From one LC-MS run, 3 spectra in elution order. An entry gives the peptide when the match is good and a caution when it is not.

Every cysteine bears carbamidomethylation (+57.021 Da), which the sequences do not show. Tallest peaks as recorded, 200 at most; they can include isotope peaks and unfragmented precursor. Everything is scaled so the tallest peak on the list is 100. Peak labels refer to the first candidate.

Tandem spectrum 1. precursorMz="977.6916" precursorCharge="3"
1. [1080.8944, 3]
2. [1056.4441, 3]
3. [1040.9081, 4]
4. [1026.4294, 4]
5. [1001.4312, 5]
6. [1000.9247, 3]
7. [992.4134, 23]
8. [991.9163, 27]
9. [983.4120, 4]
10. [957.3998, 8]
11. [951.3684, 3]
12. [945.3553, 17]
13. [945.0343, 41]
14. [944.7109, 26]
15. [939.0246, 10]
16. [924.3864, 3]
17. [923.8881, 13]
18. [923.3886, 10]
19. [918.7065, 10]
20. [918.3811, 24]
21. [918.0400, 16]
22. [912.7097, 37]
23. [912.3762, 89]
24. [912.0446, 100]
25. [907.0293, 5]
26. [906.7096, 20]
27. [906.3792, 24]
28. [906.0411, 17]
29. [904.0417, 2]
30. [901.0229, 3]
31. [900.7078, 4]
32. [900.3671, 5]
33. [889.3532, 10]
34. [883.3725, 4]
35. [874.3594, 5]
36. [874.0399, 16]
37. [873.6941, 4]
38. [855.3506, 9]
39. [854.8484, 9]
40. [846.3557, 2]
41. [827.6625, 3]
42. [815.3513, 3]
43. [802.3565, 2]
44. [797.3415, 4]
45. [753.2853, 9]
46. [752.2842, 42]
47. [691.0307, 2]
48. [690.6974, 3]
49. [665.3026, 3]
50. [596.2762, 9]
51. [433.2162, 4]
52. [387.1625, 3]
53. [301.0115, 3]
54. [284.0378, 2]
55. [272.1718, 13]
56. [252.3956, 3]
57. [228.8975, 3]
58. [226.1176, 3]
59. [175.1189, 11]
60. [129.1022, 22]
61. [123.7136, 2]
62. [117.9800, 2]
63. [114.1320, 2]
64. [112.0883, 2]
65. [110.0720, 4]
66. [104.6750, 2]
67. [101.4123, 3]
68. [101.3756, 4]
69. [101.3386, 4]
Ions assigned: 175.1189 = y1 +R, 433.2162 = y4 +GNS, 596.2762 = y5 +Y, 939.0246 = y23+++, 387.1625 = b3 +DRD, 752.2842 = b6 +YSD, 889.3532 = b7 +H, 797.3415 = b14++, 854.8484 = b15++ +D, 665.3026 = y6-H3PO4, 957.3998 = y8-H3PO4, 1040.9081 = y18-H3PO4++, 1080.8944 = y18-H2O++, 944.7109 = prec-H3PO4+++, 110.0720 = immonium H, 112.0883 = immonium R-NH3, 753.2853 = b6 M+1, 855.3506 = b15++ M+1
Potential peptides: {"DRDYSDHPSGGSYRDS[Phospho]YES[Phospho]YGNSR picked at isotope +1": "75%", "DRDYSDHPSGGSYRDSY[Phospho]ES[Phospho]YGNSR picked at isotope +1": "5%", "anything else": "20%"}

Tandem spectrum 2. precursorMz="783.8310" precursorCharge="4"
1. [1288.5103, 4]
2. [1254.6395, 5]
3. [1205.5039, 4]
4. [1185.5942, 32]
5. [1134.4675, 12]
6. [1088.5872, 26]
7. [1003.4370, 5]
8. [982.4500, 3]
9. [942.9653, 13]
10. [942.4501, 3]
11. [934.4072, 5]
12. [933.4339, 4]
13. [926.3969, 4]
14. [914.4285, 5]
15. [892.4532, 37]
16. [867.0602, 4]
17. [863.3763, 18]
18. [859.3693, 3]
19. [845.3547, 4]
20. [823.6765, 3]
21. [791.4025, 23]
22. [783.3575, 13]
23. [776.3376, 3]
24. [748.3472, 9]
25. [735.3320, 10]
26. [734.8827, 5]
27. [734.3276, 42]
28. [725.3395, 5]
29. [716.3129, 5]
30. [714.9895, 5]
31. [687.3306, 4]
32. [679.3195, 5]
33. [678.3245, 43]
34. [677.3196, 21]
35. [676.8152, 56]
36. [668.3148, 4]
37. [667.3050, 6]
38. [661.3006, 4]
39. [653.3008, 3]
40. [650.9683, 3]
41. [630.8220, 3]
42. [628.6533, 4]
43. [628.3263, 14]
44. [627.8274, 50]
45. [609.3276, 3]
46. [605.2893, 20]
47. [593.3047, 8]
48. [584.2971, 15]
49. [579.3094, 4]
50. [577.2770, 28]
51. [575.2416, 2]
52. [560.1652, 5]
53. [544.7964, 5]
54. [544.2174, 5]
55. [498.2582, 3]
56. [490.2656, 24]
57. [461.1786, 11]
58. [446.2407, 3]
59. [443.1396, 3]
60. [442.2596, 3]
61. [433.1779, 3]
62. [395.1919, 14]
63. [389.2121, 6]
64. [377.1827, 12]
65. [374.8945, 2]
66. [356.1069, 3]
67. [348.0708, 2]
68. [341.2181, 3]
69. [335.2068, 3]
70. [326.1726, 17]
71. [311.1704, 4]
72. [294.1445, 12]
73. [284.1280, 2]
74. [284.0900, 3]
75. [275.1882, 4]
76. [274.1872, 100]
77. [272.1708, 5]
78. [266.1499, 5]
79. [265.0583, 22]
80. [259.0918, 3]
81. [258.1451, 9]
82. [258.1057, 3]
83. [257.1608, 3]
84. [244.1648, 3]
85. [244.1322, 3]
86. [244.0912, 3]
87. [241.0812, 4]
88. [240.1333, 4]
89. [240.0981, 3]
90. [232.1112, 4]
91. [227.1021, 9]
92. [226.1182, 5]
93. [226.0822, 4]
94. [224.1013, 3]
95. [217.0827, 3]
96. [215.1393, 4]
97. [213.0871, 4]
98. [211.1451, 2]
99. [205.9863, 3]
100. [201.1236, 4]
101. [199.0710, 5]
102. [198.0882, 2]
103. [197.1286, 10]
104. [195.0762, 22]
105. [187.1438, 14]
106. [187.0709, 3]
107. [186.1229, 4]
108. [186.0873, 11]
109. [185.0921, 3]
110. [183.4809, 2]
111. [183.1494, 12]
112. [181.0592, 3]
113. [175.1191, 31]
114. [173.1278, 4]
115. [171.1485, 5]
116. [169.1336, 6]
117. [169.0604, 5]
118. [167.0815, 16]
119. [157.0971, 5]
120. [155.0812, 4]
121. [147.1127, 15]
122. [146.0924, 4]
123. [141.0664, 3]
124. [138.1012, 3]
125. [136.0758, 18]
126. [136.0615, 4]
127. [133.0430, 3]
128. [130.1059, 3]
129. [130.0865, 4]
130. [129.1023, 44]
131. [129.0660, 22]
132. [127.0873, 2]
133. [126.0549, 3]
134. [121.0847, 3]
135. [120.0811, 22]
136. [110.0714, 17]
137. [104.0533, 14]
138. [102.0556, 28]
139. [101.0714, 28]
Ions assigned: 175.1191 = y1 +R, 274.1872 = y2 +V, 389.2121 = y3 +D, 490.2656 = y4 +T, 605.2893 = y5 +D, 734.3276 = y6 +E, 863.3763 = y7 +E, 934.4072 = y8 +A, 129.0660 = b2 +AG, 1288.5103 = b12, 257.1608 = y2-NH3, 294.1445 = y5-H2O++, 716.3129 = y6-H2O, 845.3547 = y7-H2O, 1003.4370 = y9-H3PO4, 1134.4675 = y10-H3PO4, 1205.5039 = y11-H3PO4, 240.0981 = b3-NH3, 748.3472 = b14-H2O++, 101.0714 = a2, 326.1726 = internal-PLD, 433.1779 = internal-DM[Oxidation]GL, 102.0556 = immonium E, 104.0533 = immonium M, 110.0714 = immonium H, 120.0811 = immonium F, 121.0847 = immonium F M+1, 275.1882 = y2 M+1, 735.3320 = y6 M+1
Potential peptides: {"AGQDM[Oxidation]GLEHGFEKPLDSAMS[Phospho]AEEDTDVR picked at isotope +1": "85%", "anything else": "15%"}

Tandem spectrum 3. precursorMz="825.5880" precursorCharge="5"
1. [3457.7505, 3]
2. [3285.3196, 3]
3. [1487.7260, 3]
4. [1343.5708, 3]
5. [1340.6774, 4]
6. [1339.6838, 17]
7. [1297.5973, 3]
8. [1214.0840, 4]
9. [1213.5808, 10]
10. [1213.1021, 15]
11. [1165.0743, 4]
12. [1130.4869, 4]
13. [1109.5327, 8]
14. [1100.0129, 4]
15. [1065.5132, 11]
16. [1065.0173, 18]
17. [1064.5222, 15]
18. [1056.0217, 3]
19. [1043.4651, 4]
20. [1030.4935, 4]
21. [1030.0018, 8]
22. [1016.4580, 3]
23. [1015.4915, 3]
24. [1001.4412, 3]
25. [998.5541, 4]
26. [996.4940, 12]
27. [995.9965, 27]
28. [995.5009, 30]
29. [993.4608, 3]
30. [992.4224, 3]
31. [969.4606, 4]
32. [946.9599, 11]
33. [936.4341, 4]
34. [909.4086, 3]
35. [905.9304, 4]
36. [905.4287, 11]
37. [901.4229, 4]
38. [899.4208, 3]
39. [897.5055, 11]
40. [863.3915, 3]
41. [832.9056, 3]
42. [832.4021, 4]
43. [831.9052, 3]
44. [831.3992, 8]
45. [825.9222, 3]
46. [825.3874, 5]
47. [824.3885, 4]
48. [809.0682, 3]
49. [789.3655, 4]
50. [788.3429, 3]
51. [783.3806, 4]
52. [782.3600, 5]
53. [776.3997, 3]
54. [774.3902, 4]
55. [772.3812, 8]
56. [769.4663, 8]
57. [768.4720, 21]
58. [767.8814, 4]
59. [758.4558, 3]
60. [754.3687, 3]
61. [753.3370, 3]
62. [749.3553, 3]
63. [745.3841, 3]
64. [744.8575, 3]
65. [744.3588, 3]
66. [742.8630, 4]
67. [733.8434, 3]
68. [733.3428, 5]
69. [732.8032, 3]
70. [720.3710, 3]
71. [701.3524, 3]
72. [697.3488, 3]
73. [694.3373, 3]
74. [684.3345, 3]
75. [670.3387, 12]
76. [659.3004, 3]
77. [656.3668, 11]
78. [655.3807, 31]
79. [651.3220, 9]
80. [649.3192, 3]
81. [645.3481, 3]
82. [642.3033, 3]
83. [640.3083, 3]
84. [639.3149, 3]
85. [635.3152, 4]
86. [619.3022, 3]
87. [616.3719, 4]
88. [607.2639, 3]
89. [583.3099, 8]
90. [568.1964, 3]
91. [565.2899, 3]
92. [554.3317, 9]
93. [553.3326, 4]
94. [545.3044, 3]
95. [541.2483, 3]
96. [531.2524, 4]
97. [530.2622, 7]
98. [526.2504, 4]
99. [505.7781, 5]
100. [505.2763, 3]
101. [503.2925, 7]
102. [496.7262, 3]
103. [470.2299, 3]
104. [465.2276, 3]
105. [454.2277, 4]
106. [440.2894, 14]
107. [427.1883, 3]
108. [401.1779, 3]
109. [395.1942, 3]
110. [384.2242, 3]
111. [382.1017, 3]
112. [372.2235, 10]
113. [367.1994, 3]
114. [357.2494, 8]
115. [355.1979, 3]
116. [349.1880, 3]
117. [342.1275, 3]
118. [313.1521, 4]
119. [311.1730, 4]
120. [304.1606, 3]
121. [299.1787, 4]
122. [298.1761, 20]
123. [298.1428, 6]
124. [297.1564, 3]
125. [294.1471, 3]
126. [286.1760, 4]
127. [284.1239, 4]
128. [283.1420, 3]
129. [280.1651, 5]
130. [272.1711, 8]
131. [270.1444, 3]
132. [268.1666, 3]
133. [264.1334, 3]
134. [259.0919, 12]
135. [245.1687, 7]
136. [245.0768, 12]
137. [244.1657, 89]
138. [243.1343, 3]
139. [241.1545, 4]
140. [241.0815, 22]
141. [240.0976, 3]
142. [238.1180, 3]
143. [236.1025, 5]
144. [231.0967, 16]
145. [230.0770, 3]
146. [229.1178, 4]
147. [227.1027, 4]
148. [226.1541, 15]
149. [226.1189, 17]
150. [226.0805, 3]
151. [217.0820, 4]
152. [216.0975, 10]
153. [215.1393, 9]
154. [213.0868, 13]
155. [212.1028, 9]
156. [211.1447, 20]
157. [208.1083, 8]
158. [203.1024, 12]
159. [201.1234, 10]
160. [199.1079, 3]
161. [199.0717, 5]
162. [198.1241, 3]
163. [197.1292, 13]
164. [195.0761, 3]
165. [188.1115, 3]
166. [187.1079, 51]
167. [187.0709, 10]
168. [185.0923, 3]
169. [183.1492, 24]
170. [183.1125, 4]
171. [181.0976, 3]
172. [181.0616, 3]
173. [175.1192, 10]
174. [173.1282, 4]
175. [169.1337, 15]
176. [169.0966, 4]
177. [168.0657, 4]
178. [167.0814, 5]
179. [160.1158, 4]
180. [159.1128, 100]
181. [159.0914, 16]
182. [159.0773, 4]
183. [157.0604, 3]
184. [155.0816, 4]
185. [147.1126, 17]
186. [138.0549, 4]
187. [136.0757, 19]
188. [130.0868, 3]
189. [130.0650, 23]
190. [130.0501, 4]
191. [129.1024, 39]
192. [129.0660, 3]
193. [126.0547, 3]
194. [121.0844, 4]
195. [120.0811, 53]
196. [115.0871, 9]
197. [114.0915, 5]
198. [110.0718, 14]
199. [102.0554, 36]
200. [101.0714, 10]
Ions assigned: 147.1126 = y1 +K, 244.1657 = y2 +P, 440.2894 = y4 +PV, 554.3317 = y5 +N, 655.3807 = y6 +T, 768.4720 = y7 +I, 897.5055 = y8 +E, 998.5541 = y9 +T, 1339.6838 = y12 +PDE, 670.3387 = y12++, 946.9599 = y17++, 995.5009 = y18++ +P, 187.1079 = b2 +SV, 286.1760 = b3 +V, 568.1964 = b5 +S[Phospho]D, 129.1024 = y1-H2O, 130.0868 = y1-NH3, 226.1541 = y2-H2O, 1030.0018 = y19-H3PO4++, 1213.5808 = y22-H2O++, 169.0966 = b2-H2O, 268.1666 = b3-H2O, 355.1979 = b4-H3PO4, 470.2299 = b5-H3PO4, 583.3099 = b6-H3PO4, 783.3806 = b8-H3PO4, 649.3192 = b13-H3PO4++, 782.3600 = b15-H2O++, 159.1128 = a2, 159.0773 = internal-AD-CO, 169.1337 = internal-VP-CO, 173.1282 = internal-LS-CO, 183.1125 = internal-LS-H2O, 183.1492 = internal-PL-CO, 185.0923 = internal-PD-CO, 187.0709 = internal-AD, 197.1292 = internal-VP, 201.1234 = internal-LS, 203.1024 = internal-ET-CO, 211.1447 = internal-PL, 212.1028 = internal-NP, 213.0868 = internal-PD, 215.1393 = internal-IT, 216.0975 = internal-TN, 217.0820 = internal-DE-CO, 229.1178 = internal-DL, 231.0967 = internal-ET, 243.1343 = internal-LE, 245.0768 = internal-DE, 270.1444 = internal-PAT, 280.1651 = internal-PLS-H2O, 298.1761 = internal-PLS, 311.1730 = internal-NPV, 313.1521 = internal-TNP, 342.1275 = internal-PDE, 367.1994 = internal-PPAT, 372.2235 = internal-VKGS, 382.1017 = internal-VS[Phospho]D, 651.3220 = internal-PPATHF, 102.0554 = immonium E, 110.0718 = immonium H, 120.0811 = immonium F, 121.0844 = immonium F M+1, 160.1158 = a2 M+1, 188.1115 = b2 M+1, 245.1687 = y2 M+1, 299.1787 = internal-PLS M+1, 995.9965 = y18++ M+1, 996.4940 = y18++ M+2, 1214.0840 = y22-H2O++ M+1, 1340.6774 = y12 M+1
Potential peptides: {"SVVS[Phospho]DLEADDVKGSVPLSSS[Phospho]PPATHFPDETEITNPVPK picked at isotope +2": "45%", "SVVS[Phospho]DLEADDVKGS[Phospho]VPLSSSPPATHFPDETEITNPVPK picked at isotope +2": "10%", "SVVSDLEADDVKGS[Phospho]VPLSSS[Phospho]PPATHFPDETEITNPVPK picked at isotope +2": "10%", "anything else": "35%"}

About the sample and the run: Source species: Homo sapiens. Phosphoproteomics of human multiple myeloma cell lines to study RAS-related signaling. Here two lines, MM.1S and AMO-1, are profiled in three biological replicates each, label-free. Recorded for this sample: health: multiple myeloma; strain: AMO-1; extract: phosphopeptide enrichment (Fe3+-IMAC). Digested with trypsin. Fragment spectra were generated by HCD and measured on Q Exactive Plus.